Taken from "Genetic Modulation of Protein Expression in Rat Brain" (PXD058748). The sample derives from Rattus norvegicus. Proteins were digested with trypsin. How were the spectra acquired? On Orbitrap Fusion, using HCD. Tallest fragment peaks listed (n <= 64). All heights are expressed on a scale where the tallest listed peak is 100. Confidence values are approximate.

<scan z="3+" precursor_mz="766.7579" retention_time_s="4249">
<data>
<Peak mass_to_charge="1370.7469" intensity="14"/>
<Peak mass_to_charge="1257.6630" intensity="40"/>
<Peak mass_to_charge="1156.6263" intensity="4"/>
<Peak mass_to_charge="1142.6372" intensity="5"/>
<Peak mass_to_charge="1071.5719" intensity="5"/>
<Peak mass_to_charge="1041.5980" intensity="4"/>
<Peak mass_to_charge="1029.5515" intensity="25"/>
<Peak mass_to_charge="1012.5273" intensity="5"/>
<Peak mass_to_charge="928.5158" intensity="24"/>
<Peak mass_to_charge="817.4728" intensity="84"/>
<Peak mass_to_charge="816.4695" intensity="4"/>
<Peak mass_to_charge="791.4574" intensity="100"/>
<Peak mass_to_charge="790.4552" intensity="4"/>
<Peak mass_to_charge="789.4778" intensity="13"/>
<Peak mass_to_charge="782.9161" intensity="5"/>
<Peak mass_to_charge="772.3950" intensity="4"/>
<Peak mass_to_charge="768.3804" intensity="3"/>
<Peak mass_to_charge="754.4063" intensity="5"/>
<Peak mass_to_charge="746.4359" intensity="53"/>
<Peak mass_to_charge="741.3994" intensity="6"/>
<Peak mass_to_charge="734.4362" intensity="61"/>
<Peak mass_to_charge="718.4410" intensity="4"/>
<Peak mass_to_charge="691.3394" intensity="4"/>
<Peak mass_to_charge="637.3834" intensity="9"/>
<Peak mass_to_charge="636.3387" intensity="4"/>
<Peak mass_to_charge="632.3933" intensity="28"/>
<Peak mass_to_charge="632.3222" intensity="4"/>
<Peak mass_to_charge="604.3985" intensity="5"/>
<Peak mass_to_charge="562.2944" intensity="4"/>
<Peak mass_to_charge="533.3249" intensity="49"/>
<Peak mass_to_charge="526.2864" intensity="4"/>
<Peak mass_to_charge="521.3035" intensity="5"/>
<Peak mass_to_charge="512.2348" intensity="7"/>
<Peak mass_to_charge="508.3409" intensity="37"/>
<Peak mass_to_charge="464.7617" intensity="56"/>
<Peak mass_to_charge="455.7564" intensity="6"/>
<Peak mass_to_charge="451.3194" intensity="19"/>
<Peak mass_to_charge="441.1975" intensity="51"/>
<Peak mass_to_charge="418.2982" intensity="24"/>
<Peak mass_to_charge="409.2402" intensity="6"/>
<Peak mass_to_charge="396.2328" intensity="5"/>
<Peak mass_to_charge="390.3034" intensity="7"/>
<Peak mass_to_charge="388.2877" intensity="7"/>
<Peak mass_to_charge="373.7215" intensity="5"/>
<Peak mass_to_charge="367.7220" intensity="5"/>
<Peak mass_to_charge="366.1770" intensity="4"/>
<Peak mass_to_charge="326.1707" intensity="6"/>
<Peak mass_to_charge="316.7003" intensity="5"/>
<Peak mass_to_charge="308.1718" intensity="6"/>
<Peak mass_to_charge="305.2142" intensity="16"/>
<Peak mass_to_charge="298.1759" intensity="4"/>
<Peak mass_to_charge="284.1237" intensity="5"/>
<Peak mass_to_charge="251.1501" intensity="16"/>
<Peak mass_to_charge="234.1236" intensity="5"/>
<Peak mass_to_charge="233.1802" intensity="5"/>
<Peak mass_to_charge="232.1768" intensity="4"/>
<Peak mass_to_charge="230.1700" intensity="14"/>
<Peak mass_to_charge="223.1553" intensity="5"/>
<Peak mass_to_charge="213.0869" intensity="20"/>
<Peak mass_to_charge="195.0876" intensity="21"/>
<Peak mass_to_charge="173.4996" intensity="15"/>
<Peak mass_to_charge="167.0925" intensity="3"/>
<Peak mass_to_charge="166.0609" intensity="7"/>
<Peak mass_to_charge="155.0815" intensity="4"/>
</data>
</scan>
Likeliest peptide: (tmtpro)-LDVNAPDIDIHGPEGK(tmtpro) (0.99)
Formula: C89[13C]14H166N22[15N]4O32; Error: +0.3 ppm; Share of listed intensity explained: 88%; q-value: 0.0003; Precursor neutral mass: 2297.252 Da
Fragment ions: int(GP) (155.0815); int(HG-CO) (167.0925); int(HG) (195.0876); int(PD) (213.0869); int(IH-CO) (223.1553); int(IH) (251.1501); int(APD) (284.1237); intact tag (305.2142); int(IHG) (308.1718); int(PDI) (326.1707); int(DIH) (366.1770); y(4)++ (367.7220); a(1) (390.3034); y(5)++ (396.2328); b(1) (418.2982); int(PDID) (441.1975); y(1) (451.3194); y(6)-H2O++ (455.7564); y(6)++ (464.7617); y(2) (508.3409); y(7)++ (521.3035); b(2) (533.3249); a(3) (604.3985); b(3) (632.3933); y(3) (637.3834); int(PDIDIH) (691.3394); a(4) (718.4410); y(4) (734.4362); y(11)++ (741.3994); b(4) (746.4359); b(11)++ (754.4063); b(12)++ (782.9161); a(5) (789.4778); y(5) (791.4574); b(5) (817.4728); y(6) (928.5158); b(7)-NH3 (1012.5273); b(7) (1029.5515); y(7) (1041.5980); b(8) (1142.6372); y(8) (1156.6263); b(9) (1257.6630); b(10) (1370.7469)